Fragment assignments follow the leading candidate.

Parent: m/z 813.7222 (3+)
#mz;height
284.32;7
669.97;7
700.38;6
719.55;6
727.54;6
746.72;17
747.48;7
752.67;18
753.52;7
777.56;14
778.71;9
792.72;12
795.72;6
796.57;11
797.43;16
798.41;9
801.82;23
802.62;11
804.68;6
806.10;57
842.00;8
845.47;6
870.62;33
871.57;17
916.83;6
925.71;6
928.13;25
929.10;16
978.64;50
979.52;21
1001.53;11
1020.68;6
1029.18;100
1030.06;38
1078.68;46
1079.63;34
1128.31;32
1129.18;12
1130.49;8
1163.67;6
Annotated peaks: y13^2 669.97, y15^2 +TN 777.56, y16^2 +E 842.00, y17^2 +G 870.62, y18^2 +D 928.13, y19^2 +T 978.64, y20^2 +T 1029.18, y21^2 +V 1078.68, y21^3 719.55, y22^2 +V 1128.31, y22^3 752.67, y23^2 +A 1163.67, b3 +IAV 284.32, b7 700.38, b19^2 925.71
Peptide: IAVVTTDGETNPGGADSYTKEEGK
Reliability: 90%
Mods: none
Monoisotopic mass: 2438.1449 Da
Error: -0.0 ppm
Cleavages seen: 11 of 23
Precursor neutral mass: 2438.145 Da

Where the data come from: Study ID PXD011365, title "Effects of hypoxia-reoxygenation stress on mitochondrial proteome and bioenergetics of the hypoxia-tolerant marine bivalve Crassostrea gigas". Biological source: Magallana gigas. Conditions of this sample: material: gill mitochondria; extract: phosphoprotein-enriched mitochondrial proteins. The protease here was trypsin. The fragment scans are low resolution (about ±0.5 m/z).